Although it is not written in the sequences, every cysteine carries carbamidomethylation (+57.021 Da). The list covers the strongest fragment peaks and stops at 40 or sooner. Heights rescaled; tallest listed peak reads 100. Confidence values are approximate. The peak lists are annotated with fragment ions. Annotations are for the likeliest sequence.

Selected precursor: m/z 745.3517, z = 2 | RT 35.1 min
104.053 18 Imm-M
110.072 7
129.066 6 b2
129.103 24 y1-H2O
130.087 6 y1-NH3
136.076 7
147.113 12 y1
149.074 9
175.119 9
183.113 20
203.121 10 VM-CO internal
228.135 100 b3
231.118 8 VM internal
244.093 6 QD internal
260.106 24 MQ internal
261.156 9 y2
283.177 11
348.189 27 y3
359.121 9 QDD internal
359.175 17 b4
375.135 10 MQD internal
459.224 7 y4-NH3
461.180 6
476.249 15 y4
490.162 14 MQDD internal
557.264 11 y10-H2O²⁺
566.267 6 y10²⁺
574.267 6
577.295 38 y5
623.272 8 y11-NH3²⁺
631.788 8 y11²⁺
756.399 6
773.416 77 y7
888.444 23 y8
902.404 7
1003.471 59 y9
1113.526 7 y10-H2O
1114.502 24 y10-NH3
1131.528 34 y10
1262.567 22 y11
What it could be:
  GAVMQDDPVTQSNK [almost certain]
Molecular formula: C60H100N18O24S
Monoisotopic mass: 1488.6879 Da
Precursor error: +0.7 ppm
Matched intensity: 88%
Backbone bonds with an ion: 11 of 13
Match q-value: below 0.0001
Protein: peptidylprolyl isomerase (Esi_0074_0004, D8LSI0)
Position in protein: 169-182
Measured neutral mass: 1488.689 Da
Order not shown by the fragments: G1-A2, P8-V9

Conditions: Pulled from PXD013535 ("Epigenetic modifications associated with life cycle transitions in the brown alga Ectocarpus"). Sample organism: Ectocarpus siliculosus. Sample details: strain: Ec32; material: histones from isolated nuclei; extract: acid-extracted histones, SDS-PAGE gel band, protease digest. Proteolytic enzyme: trypsin. Spectra were recorded on Q Exactive HF-X using HCD fragmentation.